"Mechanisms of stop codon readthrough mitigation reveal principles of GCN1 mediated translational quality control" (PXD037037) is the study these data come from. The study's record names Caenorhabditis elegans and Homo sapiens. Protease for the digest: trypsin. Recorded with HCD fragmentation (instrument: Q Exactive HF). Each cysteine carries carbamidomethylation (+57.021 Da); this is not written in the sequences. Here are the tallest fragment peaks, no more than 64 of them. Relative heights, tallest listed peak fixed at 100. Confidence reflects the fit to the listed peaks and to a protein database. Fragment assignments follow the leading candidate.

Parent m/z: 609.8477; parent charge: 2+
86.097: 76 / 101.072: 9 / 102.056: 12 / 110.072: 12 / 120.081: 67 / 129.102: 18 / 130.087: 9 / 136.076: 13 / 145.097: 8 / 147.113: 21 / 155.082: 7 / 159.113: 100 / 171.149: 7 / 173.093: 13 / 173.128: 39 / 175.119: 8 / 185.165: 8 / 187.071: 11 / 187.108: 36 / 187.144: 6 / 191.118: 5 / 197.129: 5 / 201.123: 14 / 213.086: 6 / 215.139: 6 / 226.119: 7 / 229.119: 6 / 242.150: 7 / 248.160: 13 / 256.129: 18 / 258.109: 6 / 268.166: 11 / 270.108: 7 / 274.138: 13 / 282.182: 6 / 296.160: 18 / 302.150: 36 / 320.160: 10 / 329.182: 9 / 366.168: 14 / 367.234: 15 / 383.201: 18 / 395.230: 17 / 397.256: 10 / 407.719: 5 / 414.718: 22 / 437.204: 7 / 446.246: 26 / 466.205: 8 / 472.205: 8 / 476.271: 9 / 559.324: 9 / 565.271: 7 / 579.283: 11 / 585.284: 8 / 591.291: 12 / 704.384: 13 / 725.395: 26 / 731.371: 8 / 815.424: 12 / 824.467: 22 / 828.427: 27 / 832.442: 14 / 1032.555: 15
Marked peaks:
* 86.097 = immonium L/I
* 725.395 = y6
* 824.467 = y7
* 147.113 = y1
* 129.102 = y1-H2O
* 296.160 = b3
* 395.230 = b4
* 367.234 = a4
* 110.072 = immonium H
* 268.166 = a3
* 397.256 = y3
* 130.087 = y1-NH3
* 101.072 = immonium Q
* 466.205 = NVDH internal
* 155.082 = a2
Suggested sequence: [-17.0265]-QAIVVNVDHIK 99%
Formula: C55H91N15O16; Calculated monoisotopic mass: 1217.6768 Da; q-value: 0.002; Source protein: DNA replication licensing factor MCM7 (mcm-7, O16297); Position in protein: 51-61; Organism: Caenorhabditis elegans
Likely interfering peptide: SVSIQLDDITK, charge 2, m/z 609.83; its peaks: b2 187.108, y2 248.160, b3 274.138, y4 476.271, y6 704.384, y7 832.442, y9 1032.555